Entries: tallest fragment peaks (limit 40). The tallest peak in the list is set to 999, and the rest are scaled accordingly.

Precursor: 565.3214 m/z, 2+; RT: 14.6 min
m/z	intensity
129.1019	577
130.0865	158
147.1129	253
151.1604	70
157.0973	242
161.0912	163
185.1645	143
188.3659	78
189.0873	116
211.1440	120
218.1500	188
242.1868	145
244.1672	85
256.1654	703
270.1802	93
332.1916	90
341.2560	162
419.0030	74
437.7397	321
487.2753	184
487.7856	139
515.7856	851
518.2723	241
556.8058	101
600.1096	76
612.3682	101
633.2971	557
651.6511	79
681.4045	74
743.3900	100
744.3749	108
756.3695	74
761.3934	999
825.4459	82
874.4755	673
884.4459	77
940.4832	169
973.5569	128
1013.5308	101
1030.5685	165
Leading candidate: VGVIKDWNAK (prob. 0.99)
Modified residues: none
Calculated monoisotopic mass: 1128.6291 Da
Intensity explained: 82%
Bonds covered: 9 of 9
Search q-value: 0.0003
Precursor neutral mass: 1128.628 Da
Residues the ladder does not order: none
Annotation:
y(6)	761.3934
y(9)(2+)	515.7856
b(3)	256.1654
y(7)	874.4755
a(2)	129.1019
y(5)	633.2971
y(7)(2+)	437.7397
y(1)	147.1129
b(2)	157.0973
y(4)	518.2723
y(2)	218.1500
y(8)(2+)	487.2753
y(9)	1030.5685
int(VIK)	341.2560
y(1)-NH3	130.0865
int(IK)	242.1868
y(8)	973.5569
y(6)-NH3	744.3749
prec-NH3(2+)	556.8058
b(6)	612.3682
y(9)-NH3	1013.5308
y(6)-H2O	743.3900
int(GVI)	270.1802
y(3)	332.1916

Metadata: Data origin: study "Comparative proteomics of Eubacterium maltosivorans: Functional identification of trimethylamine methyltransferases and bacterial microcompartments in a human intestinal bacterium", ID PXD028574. Sample organism: Eubacterium maltosivorans. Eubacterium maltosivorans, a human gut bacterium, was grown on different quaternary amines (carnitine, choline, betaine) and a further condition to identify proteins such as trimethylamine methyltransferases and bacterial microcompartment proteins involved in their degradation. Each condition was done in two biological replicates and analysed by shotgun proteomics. Sample conditions: material: cells; medium: basal medium with 2.5 g/L peptone and 2.5 g/L yeast extract; treatment: carnitine; dose: 20 mM; time: late exponential phase. Digested with trypsin. The peptide ions were fragmented by HCD; the mass spectrometer was Orbitrap Exploris 480.